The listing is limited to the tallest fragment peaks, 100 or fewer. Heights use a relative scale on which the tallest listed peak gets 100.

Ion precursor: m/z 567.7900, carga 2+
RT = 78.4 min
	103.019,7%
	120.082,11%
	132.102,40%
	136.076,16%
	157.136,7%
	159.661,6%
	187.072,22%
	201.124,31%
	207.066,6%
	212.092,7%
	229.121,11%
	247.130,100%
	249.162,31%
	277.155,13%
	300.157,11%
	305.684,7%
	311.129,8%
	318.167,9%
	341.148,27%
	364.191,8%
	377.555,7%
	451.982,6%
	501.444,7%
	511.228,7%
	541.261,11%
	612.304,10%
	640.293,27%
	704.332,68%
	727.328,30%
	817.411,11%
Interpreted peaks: y1 +L = 132.102, y2 +D = 247.130, y3 +A = 318.167, b2 +YI = 277.155, b3 +S = 364.191, b6 +PDQ = 704.332, b7 +L = 817.411, y2-H2O = 229.121, y3-H2O = 300.157, a2 = 249.162, int AD = 187.072, int IS = 201.124, int PDQ = 341.148, int PDQLAD = 640.293, Imm-Y = 136.076
Top hit: YISPDQLADL (99%)
Intensity explained: 75%; Cleavages seen: 6 of 9; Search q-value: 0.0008; Protein: Alpha-enolase (ENO1, P06733); Location: 270-279; Species: Homo sapiens; Measured neutral mass: 1133.565 Da; Specificity: one end was not made by the enzyme; Order taken from the database: Y1-I2, P4-Q6

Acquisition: The sample was prepared from Homo sapiens. Tracheal aspirate supernatants and plasma reduced with DTT, alkylated with iodoacetamide, trypsin digested; label-free nanoUPLC (NanoAcquity) MS/MS on Q Exactive Plus; Protein Prospector quantitation. Proteins were cut into peptides with trypsin. The technique used to fragment the peptides was HCD.